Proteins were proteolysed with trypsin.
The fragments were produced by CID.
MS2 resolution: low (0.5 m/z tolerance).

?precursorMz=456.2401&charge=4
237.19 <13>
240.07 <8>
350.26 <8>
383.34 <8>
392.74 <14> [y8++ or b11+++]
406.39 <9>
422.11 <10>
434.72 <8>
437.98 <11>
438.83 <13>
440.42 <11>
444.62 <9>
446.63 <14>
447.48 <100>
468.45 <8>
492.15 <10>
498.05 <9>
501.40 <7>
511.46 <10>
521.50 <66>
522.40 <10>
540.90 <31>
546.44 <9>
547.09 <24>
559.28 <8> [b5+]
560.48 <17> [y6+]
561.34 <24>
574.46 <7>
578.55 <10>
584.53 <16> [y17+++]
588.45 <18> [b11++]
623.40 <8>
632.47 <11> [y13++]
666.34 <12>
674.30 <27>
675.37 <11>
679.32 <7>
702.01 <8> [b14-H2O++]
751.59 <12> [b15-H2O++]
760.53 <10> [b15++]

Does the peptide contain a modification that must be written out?
The answer is no.

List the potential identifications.
* ALRMSGGDHLHSGTVVGK (prob. 0.99)

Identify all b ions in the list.
b5, b11 and b15.

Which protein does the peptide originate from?
Ribulose bisphosphate carboxylase large chain (rbcL, P00877), residues 317 to 334.